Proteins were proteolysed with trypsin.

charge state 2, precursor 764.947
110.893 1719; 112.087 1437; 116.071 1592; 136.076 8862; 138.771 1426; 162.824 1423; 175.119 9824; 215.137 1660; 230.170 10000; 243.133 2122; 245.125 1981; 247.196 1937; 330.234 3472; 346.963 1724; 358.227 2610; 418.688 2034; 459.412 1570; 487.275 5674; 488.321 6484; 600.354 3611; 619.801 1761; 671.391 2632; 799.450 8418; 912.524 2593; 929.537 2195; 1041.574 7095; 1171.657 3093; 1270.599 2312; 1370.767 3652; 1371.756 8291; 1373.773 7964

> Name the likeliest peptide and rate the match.
[TMT6plex]-QELAQLELISR (prob. 99%)

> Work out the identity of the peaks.
112.087 → Imm-R-NH3
175.119 → y1
215.137 → EL-CO internal
230.170 → cleaved tag
243.133 → EL internal
245.125 → y2-NH3
330.234 → a1
358.227 → b1
487.275 → b2
488.321 → y4
600.354 → b3
671.391 → b4
799.450 → b5
912.524 → b6
929.537 → y8
1041.574 → b7
1171.657 → y10

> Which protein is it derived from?
Cyclin-dependent kinase 13 (CDK13, Q14004), residues 918 to 928.

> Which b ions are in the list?
b1, b2, b3, b4, b5, b6 and b7.

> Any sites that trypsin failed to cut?
Missed sites: 0.